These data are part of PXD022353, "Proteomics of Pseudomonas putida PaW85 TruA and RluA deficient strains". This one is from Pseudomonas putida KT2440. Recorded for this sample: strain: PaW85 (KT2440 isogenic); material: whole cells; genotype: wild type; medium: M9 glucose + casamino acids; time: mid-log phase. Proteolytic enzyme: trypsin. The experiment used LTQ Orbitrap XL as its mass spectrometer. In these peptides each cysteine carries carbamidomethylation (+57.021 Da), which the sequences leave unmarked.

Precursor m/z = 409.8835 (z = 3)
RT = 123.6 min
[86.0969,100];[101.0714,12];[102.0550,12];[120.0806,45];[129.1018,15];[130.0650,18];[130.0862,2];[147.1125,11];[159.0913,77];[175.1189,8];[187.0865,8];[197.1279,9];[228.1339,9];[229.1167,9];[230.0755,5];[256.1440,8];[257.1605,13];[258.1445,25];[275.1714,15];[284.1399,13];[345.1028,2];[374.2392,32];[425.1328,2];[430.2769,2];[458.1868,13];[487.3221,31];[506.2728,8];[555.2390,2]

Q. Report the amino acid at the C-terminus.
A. That is lysine (K).

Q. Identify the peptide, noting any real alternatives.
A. IDNDPWLVQK
How sure: 0.99

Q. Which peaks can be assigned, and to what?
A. imm L/I at 86.0969; imm Q at 101.0714; y1-H2O at 129.1018; y1-NH3 at 130.0862; y1 at 147.1125; imm W at 159.0913; VQ internal at 228.1339; b2 at 229.1167; DN internal at 230.0755; PW-CO internal at 256.1440; y2-H2O at 257.1605; y2-NH3 at 258.1445; y2 at 275.1714; PW internal at 284.1399; DND internal at 345.1028; y3 at 374.2392; b4 at 458.1868; y4 at 487.3221; b5 at 555.2390

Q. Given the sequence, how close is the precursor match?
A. That is an error of -0.7 ppm, since the calculated m/z is 409.8838.

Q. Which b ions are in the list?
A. b2, b4 and b5.

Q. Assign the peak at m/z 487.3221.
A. That's y4 at m/z 487.3221, in other words the last 4 residues (LVQK), charge 1+.